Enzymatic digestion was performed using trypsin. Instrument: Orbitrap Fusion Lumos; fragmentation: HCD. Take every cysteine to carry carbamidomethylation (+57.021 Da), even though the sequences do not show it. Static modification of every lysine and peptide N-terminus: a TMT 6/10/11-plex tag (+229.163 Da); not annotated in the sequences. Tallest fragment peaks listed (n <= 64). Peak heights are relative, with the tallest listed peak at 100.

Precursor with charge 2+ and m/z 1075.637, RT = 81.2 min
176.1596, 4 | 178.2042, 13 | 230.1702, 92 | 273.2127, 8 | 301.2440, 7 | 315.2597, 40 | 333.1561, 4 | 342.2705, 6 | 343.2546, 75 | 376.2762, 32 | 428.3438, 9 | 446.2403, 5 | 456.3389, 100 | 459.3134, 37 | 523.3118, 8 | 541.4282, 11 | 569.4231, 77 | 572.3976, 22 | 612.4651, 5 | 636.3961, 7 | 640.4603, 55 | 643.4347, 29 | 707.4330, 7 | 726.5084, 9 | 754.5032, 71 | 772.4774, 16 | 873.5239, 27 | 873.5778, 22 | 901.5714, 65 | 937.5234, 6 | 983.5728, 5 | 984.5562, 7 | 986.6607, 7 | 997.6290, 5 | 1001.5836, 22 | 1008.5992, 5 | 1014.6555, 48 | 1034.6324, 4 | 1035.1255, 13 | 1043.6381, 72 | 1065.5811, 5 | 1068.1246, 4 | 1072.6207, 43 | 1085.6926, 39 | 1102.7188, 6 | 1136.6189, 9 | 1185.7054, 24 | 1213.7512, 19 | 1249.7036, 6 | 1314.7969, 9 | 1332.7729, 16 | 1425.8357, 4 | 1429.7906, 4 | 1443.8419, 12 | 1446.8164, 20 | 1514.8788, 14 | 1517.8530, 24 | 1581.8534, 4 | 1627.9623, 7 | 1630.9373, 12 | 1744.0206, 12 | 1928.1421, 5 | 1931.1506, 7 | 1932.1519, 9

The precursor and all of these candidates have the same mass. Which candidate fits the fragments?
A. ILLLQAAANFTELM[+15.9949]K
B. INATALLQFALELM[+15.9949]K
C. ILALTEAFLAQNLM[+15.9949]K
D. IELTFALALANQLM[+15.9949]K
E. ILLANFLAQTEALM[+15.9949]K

Answer: E, ILLANFLAQTEALM[+15.9949]K. Number of matched b and y ions: 9 for A, 6 for B, 8 for C, 6 for D and 22 for E.

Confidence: confident
Assigned peaks:
376.28	y1
523.31	y2
636.40	y3
707.43	y4
937.52	y6
1065.58	y7
1136.62	y8
1249.70	y9
1581.85	y12
343.25	b1
456.34	b2
569.42	b3
640.46	b4
754.50	b5
901.57	b6
1014.66	b7
1085.69	b8
1213.75	b9
1314.80	b10
1443.84	b11
1514.88	b12
1627.96	b13
459.31	y2-64
572.40	y3-64
643.43	y4-64
772.48	y5-64
873.52	y6-64
1001.58	y7-64
1072.62	y8-64
1185.71	y9-64
1332.77	y10-64
1446.82	y11-64
1517.85	y12-64
1630.94	y13-64
1744.02	y14-64
997.63	b7-17
1425.84	b11-18
315.26	a1
428.34	a2
541.43	a3
612.47	a4
726.51	a5
873.58	a6
986.66	a7
1043.64	p-64^2+
333.16	int. ANF
446.24	int. LANF
230.17	cleaved tag